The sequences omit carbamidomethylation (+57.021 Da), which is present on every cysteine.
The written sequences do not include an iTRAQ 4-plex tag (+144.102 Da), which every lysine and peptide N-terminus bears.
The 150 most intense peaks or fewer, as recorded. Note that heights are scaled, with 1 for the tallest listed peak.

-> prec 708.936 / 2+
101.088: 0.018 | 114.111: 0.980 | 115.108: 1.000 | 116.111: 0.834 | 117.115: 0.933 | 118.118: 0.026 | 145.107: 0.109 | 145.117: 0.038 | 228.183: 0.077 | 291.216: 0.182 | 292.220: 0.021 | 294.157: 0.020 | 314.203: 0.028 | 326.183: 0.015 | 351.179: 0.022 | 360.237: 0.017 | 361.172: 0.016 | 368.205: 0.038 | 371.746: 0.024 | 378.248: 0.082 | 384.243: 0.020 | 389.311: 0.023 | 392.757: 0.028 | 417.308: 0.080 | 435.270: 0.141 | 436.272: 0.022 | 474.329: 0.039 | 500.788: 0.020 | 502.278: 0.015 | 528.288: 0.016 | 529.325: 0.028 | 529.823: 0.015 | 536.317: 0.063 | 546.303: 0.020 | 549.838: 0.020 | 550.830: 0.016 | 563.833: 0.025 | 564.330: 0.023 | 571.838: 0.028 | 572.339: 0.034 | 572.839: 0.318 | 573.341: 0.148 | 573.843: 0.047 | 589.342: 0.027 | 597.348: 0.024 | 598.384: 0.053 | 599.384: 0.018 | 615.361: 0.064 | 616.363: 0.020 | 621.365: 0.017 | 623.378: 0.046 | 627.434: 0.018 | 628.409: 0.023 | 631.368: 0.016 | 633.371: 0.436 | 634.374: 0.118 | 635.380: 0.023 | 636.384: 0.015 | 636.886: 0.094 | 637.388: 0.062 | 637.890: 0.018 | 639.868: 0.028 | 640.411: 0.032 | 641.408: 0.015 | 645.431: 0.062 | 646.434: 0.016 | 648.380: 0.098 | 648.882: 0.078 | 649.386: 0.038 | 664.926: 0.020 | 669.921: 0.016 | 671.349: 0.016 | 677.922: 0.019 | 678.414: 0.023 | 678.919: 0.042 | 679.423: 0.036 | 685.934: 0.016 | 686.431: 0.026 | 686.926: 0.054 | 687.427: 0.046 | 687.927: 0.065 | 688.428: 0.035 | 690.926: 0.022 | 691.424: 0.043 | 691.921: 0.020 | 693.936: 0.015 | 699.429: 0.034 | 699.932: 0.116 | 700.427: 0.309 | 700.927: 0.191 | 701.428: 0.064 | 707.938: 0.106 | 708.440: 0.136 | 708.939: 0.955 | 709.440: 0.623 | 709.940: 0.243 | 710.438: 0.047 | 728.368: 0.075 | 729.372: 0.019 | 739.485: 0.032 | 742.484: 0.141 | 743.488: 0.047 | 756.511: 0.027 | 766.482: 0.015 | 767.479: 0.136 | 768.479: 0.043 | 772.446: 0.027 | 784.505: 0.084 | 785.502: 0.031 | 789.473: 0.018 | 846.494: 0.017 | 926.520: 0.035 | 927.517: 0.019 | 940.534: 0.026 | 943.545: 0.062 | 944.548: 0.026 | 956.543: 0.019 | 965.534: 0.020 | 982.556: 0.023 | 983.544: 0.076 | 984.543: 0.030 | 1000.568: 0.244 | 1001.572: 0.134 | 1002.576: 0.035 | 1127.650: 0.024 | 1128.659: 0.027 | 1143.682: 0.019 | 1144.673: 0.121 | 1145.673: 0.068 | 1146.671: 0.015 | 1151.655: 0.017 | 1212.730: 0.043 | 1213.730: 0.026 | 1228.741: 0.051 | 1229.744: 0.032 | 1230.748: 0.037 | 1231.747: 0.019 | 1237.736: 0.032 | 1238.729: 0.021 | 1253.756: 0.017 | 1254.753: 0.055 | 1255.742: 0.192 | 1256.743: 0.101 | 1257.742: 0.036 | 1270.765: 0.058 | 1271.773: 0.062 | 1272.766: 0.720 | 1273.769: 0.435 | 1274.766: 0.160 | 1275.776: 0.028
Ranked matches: {"KGPGRPTGSK": "99%"}
PTMs: only the fixed ones | Chemical formula: C53[13C]9H109N18[15N]3O16 | Intensity explained: 62% | Backbone bonds with an ion: 9 of 9 | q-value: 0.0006 | Protein's organism: Homo sapiens | Order taken from the database: none
Fragment assignments:
y1 291.216
y2 378.248
y3 435.270
y4 536.317
y5 633.371
y6 789.473
y7 846.494
y8 943.545
y9 1000.568
y9(2+) 500.788
b1 417.308
b2 474.329
b4 628.409
b5 784.505
b5(2+) 392.757
b9(2+) 563.833
y2-18 360.237
y5-18 615.361
y6-17 772.446
y8-17 926.520
y9-18 982.556
y9-17 983.544
b5-17 767.479
b5-17(2+) 384.243
a1 389.311
a5 756.511
p-18(2+) 699.932
p-17(2+) 700.427
p(2+) 708.939
GPGR internal 368.205
reporter ion 114.111
reporter ion 115.108
reporter ion 116.111
reporter ion 117.115
reporter ion M+1 118.118
y1 M+1 292.220
y3 M+1 436.272
b9(2+) M+1 564.330
y5-18 M+1 616.363
y5 M+1 634.374
y5 M+2 635.380
y5 M+3 636.384
p-17(2+) M+1 700.927
p-17(2+) M+2 701.428
p(2+) M+1 709.440
p(2+) M+2 709.940
p(2+) M+3 710.438
b5-17 M+1 768.479
b5 M+1 785.502
y8-17 M+1 927.517
y8 M+1 944.548
y9-17 M+1 984.543
y9 M+1 1001.572
y9 M+2 1002.576

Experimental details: Source organism: Homo sapiens. Recorded for this sample: strain: HCT116; material: cells; health: colorectal cancer; itraq mix: metastatic clone (116, 117) vs non-metastatic parent clone (114, 115). Peptides were generated by digestion with trypsin. Mass spectrometer used: LTQ Orbitrap Velos.